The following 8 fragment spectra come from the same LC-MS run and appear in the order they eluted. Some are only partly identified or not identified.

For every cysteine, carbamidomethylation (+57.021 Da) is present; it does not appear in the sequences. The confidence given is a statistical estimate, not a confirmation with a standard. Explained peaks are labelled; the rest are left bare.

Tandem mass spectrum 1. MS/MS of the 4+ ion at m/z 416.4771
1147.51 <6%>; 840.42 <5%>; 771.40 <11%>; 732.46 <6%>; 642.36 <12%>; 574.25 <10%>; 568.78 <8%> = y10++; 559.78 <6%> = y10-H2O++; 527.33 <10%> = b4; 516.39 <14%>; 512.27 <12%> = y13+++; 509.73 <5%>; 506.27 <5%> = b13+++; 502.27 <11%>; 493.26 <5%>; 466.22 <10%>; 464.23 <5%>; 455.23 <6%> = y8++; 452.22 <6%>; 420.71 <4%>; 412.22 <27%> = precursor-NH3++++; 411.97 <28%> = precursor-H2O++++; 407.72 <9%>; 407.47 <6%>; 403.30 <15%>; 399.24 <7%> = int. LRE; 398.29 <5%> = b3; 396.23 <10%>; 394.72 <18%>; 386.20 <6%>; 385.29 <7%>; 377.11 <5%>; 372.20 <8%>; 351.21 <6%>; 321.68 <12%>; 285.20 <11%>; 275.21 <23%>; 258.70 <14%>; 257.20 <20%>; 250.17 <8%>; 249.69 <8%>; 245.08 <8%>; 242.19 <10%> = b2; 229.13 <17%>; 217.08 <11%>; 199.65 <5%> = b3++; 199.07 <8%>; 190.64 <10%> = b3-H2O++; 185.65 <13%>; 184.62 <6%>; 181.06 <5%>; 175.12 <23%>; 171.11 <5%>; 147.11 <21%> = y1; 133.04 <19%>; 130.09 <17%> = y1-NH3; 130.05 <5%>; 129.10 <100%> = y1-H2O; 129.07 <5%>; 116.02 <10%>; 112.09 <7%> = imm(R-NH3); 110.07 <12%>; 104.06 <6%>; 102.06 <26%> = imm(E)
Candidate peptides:
1) KLREQVNSM(ox)VDISK (50%)

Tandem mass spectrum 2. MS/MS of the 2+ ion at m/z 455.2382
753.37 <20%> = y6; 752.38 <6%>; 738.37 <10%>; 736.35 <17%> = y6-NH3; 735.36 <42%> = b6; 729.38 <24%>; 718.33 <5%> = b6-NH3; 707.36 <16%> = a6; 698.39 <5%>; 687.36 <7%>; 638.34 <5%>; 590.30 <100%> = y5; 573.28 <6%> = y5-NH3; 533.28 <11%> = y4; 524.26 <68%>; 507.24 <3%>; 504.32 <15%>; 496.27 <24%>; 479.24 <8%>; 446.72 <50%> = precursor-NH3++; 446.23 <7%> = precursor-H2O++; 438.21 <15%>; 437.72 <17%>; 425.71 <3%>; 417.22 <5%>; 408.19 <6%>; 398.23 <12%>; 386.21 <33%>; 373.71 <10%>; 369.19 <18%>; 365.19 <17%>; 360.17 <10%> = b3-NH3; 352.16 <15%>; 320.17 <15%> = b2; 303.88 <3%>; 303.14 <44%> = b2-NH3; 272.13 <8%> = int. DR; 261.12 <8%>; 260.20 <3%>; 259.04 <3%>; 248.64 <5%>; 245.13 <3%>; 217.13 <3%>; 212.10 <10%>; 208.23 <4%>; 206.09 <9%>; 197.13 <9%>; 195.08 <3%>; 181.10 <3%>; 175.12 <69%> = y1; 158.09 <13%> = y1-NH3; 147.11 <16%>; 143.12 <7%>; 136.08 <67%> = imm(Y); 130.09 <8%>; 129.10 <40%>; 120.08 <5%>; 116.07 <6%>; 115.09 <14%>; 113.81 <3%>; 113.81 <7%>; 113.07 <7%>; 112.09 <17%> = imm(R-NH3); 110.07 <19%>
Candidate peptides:
1) RYGSDRR (15%)
2) RYGSRDR (10%)
The peaks leave doubt about the order of one residue pair.

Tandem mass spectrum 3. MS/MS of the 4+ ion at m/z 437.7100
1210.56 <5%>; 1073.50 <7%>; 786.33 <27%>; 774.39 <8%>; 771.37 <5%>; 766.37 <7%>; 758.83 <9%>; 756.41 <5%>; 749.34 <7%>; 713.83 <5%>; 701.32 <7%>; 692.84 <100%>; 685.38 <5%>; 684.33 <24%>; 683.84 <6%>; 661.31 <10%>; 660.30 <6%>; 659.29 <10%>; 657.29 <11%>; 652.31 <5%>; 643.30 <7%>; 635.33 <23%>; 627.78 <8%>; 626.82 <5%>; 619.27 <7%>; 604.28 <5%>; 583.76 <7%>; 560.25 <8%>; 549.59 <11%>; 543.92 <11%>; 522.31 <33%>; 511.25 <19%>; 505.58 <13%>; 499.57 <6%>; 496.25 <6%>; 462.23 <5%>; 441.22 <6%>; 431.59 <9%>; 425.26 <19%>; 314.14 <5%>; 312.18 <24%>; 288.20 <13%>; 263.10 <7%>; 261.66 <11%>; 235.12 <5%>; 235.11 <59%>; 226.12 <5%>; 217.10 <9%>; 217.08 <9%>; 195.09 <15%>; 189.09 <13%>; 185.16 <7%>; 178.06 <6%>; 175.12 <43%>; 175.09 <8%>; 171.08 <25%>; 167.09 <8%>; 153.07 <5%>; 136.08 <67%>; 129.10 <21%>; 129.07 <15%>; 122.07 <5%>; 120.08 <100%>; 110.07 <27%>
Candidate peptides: unknown

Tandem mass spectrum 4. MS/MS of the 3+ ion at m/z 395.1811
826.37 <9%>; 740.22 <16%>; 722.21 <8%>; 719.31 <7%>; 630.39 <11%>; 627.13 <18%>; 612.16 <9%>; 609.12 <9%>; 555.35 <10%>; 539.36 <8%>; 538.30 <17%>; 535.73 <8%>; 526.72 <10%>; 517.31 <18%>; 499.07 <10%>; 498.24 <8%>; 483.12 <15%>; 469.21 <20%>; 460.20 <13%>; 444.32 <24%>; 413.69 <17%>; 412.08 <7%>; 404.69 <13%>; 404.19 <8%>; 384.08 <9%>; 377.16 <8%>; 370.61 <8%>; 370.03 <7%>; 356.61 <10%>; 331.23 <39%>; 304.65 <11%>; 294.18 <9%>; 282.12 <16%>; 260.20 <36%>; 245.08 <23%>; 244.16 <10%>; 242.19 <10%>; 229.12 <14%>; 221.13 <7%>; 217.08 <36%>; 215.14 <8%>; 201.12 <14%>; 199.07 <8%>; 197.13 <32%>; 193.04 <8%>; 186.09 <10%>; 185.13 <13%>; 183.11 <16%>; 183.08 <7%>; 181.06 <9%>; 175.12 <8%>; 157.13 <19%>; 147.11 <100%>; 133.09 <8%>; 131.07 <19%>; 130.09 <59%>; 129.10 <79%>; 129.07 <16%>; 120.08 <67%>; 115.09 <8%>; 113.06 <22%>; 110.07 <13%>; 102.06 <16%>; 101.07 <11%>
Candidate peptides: unassigned

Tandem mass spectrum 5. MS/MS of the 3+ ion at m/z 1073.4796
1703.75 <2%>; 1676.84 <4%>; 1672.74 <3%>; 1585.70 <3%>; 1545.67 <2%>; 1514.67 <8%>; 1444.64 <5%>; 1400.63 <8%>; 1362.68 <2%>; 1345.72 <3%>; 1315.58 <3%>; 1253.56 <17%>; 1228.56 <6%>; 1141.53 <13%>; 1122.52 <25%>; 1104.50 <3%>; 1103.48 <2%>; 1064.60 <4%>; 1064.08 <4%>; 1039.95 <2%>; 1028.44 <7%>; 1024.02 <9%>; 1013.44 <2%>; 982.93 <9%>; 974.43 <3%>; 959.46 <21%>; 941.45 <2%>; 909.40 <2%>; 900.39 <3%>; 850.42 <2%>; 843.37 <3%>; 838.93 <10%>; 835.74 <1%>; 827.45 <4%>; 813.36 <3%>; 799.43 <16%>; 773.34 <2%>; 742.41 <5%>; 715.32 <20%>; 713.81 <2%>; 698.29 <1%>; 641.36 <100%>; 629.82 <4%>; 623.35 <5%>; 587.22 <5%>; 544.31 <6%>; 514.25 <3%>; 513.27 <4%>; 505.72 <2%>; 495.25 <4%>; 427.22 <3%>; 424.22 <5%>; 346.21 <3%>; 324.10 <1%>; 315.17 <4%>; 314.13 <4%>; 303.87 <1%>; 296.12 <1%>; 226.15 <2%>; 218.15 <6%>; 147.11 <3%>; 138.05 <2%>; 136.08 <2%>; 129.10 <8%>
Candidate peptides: no confident match

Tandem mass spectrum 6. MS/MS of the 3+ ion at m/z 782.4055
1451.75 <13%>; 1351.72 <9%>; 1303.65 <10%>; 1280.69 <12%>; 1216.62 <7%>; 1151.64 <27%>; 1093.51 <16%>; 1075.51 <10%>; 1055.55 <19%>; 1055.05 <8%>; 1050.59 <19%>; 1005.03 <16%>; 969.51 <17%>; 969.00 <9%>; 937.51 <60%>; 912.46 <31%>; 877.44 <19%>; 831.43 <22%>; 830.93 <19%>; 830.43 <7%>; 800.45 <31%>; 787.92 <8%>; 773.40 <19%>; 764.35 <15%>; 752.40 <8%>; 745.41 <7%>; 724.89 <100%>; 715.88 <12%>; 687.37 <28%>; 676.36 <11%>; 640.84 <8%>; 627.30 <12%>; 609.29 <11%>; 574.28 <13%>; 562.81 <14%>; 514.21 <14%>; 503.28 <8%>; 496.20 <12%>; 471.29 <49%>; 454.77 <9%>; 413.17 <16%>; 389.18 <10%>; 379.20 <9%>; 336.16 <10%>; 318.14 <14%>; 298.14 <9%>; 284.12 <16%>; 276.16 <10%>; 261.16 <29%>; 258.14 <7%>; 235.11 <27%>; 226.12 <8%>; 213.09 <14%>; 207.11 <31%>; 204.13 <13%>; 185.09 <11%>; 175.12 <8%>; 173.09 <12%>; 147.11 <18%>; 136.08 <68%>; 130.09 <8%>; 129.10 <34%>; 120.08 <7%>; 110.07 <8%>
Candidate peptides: not identified

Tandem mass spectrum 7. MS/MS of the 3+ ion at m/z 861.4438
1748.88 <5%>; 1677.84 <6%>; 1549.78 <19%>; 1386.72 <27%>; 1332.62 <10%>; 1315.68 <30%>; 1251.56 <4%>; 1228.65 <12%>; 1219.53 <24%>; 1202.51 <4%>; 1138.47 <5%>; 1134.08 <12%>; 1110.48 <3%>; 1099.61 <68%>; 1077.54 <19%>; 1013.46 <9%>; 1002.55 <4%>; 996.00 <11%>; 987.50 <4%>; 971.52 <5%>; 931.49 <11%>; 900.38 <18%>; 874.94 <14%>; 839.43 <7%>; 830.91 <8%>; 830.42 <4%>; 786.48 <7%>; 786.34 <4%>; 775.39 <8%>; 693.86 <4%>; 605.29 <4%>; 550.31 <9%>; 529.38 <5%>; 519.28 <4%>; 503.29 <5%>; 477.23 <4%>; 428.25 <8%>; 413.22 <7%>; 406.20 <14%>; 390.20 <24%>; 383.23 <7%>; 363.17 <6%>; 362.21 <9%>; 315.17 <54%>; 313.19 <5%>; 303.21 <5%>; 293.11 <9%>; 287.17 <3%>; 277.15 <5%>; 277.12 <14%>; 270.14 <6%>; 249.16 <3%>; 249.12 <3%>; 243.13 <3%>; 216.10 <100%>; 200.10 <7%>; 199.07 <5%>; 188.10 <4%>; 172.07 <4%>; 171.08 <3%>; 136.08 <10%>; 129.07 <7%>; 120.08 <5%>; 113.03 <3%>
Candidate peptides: no peptide assigned

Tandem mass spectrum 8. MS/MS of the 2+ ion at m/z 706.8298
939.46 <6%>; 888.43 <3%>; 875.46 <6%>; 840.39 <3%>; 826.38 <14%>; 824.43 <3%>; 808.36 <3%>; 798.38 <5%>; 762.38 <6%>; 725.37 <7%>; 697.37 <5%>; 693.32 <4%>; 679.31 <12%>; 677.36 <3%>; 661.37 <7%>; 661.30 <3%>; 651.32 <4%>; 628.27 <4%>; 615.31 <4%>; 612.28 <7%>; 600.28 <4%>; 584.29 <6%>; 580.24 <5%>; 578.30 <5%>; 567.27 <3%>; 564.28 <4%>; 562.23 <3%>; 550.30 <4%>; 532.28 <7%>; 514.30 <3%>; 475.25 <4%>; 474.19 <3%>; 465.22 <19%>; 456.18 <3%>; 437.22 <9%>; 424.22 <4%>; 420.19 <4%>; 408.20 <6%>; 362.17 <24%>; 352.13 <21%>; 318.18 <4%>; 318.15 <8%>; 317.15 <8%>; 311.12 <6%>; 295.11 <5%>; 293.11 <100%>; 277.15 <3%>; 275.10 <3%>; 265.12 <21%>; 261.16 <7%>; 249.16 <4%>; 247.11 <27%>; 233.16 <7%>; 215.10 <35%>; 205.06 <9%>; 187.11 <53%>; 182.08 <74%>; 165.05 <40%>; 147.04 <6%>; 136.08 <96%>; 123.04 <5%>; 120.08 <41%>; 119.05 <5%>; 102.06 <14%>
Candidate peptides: no peptide assigned

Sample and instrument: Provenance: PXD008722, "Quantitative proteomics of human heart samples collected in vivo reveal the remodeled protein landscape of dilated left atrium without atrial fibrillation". Biological source: Homo sapiens. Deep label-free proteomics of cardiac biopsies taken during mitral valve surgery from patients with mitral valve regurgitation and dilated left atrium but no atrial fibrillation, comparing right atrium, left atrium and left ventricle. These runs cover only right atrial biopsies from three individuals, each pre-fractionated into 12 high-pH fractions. The proteins were cleaved with trypsin. Instrument and fragmentation method: Q Exactive, HCD.